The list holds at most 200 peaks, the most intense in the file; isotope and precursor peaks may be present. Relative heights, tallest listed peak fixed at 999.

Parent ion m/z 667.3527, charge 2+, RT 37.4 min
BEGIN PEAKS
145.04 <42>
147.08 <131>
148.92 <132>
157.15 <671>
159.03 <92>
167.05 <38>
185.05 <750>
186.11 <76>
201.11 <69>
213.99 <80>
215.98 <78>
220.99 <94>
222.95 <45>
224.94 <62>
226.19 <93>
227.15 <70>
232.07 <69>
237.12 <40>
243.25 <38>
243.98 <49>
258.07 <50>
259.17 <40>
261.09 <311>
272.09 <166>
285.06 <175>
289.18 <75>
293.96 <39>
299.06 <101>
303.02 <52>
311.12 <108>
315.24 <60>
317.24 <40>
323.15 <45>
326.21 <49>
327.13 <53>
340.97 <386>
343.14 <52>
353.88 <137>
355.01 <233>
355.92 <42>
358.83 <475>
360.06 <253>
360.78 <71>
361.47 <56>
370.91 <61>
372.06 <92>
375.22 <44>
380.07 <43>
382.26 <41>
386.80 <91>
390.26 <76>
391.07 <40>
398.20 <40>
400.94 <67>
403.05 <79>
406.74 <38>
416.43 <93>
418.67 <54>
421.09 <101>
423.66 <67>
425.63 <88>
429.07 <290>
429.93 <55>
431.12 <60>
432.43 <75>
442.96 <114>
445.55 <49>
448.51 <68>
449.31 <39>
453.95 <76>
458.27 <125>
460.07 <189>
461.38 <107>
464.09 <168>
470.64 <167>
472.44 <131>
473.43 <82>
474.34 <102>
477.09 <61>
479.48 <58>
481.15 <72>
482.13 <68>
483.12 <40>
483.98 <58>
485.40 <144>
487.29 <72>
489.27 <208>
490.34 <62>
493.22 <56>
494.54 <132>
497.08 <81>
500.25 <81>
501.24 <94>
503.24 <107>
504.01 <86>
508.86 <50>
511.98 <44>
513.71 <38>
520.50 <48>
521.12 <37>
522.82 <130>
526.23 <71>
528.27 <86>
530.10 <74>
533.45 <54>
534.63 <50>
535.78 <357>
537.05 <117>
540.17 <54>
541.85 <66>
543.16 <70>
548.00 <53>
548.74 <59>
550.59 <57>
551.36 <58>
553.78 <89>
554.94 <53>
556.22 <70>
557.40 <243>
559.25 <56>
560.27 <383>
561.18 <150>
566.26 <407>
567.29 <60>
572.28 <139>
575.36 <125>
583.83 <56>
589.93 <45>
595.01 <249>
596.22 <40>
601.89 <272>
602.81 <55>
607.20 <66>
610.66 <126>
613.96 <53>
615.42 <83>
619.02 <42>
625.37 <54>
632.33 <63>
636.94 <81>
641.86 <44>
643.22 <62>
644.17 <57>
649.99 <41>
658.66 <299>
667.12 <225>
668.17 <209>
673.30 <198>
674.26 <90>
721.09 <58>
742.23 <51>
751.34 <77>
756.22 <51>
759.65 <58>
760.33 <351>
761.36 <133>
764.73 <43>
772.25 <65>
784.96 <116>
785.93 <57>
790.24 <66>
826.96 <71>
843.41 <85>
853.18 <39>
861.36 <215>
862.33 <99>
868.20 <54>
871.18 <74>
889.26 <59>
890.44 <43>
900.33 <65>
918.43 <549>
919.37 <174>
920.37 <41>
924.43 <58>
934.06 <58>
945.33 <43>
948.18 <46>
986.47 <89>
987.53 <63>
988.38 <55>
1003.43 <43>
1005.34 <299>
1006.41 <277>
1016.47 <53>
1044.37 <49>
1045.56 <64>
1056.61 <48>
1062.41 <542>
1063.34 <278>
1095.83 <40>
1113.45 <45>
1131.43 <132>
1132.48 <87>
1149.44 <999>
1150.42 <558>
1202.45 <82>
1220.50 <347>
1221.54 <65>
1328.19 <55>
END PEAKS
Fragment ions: 147.08 (y1) | 261.09 (y2) | 489.27 (y4) | 560.27 (y5) | 673.30 (y6) | 760.33 (y7) | 861.36 (y8) | 918.43 (y9) | 1005.34 (y10) | 503.24 (y10++) | 1062.41 (y11) | 1149.44 (y12) | 575.36 (y12++) | 1220.50 (y13) | 185.05 (b2) | 272.09 (b3) | 343.14 (y3-NH3) | 543.16 (y5-NH3) | 843.41 (y8-H2O) | 1131.43 (y12-H2O) | 167.05 (b2-H2O) | 311.12 (b4-H2O) | 398.20 (b5-H2O) | 556.22 (b7-H2O) | 643.22 (b8-H2O) | 157.15 (a2) | 490.34 (y4 13C) | 561.18 (y5 13C) | 674.26 (y6 13C) | 761.36 (y7 13C) | 862.33 (y8 13C) | 919.37 (y9 13C) | 1063.34 (y11 13C) | 1150.42 (y12 13C) | 1221.54 (y13 13C)
Possible peptides:
  IASGSGTSIAEVNK	near certain
Chemical formula: C55H96N16O22
Monoisotopic mass: 1332.6885 Da
Error: +1.8 ppm
Share of listed intensity explained: 37%
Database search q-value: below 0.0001
From protein: Signal recognition particle protein (ffh, D6GQ41)
Species: Filifactor alocis
Observed mass: 1332.691 Da
Stretches of unproven order: E11-V12

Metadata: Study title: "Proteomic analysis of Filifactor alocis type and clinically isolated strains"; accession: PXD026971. Sample organism: Filifactor alocis. The proteins had been digested by trypsin. Instrument: Orbitrap Fusion (fragmentation by HCD). Fragments were measured at unit resolution, so match them within 0.5 m/z.